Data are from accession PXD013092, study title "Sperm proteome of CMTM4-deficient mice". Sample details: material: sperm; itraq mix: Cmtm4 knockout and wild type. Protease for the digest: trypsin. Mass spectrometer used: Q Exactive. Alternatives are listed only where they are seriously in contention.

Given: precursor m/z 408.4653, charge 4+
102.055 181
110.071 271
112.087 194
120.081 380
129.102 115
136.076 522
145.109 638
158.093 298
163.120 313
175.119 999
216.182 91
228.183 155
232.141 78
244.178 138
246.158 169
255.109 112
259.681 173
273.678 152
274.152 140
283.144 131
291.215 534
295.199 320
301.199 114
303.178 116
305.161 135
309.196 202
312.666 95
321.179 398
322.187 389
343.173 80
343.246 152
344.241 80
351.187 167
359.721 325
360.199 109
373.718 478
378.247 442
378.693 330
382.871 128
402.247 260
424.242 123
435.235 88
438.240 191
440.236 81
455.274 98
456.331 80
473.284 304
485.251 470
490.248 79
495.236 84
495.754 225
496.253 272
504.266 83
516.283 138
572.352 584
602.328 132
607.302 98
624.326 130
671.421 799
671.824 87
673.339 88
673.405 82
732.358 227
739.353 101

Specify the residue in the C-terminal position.
R, arginine.

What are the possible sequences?
[iTRAQ4plex]-EK[iTRAQ4plex]AEEDRYFR
Posterior probability: 99%

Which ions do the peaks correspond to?
175.119 = y1; 322.187 = y2; 485.251 = y3; 321.179 = y4²⁺; 378.693 = y5²⁺; 274.152 = b1; 273.678 = b2²⁺; 309.196 = b3²⁺; 373.718 = b4²⁺; 438.240 = b5²⁺; 495.754 = b6²⁺; 382.871 = b7³⁺; 158.093 = y1-NH3; 305.161 = y2-NH3; 624.326 = y4-NH3; 312.666 = y4-NH3²⁺; 739.353 = y5-NH3; 246.158 = a1; 344.241 = internal K[iTRAQ4plex]A; 455.274 = internal K[iTRAQ4plex]AE-H2O; 473.284 = internal K[iTRAQ4plex]AE; 602.328 = internal K[iTRAQ4plex]AEE; 102.055 = immonium E; 112.087 = immonium R-NH3; 120.081 = immonium F; 136.076 = immonium Y; 145.109 = cleaved tag; 496.253 = b6²⁺ iso1

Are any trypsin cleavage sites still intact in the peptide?
2 (after K2 and R7).

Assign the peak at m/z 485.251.
m/z 485.251 is identified as y3, representing the last 3 residues (YFR), charge 1+.